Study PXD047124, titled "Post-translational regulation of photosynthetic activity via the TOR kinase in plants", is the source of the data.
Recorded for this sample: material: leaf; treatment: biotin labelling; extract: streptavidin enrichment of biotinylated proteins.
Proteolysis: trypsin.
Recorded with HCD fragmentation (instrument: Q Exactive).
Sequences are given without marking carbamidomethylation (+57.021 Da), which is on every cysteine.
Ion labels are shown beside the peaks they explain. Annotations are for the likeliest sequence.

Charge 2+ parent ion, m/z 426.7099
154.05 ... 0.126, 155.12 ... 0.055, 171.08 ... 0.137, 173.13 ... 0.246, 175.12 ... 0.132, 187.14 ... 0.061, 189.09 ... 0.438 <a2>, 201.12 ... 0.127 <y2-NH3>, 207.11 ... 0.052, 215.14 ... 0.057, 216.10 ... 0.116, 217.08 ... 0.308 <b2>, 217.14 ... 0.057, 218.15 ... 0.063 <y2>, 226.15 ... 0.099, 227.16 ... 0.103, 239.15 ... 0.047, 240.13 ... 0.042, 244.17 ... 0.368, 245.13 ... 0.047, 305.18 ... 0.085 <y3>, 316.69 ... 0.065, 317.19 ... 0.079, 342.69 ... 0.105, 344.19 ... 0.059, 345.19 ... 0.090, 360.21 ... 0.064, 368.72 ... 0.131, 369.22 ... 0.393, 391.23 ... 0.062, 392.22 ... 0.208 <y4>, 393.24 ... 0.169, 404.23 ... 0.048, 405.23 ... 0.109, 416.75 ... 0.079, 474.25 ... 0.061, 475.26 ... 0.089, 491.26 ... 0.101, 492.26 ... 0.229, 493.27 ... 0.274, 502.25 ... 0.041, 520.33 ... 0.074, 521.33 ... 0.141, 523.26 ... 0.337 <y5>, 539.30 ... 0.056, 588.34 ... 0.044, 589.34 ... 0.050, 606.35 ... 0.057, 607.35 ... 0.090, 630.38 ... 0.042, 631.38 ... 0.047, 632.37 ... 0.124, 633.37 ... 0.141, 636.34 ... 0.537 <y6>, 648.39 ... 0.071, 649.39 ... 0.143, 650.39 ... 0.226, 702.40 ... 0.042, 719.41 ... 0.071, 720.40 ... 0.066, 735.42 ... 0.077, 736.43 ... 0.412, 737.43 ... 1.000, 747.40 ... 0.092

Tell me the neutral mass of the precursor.
Neutral mass: 851.405 Da; formula: (m/z − 1.00728) × 2.

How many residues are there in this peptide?
8 residues in total.

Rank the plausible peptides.
1. SELMSSAK - high

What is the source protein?
Uncharacterized protein LOC104249841 isoform X1 (LOC104249841, A0A1U7YNH8, Nicotiana sylvestris), residues 29 to 36 (not unique: other genes encoding it, 1).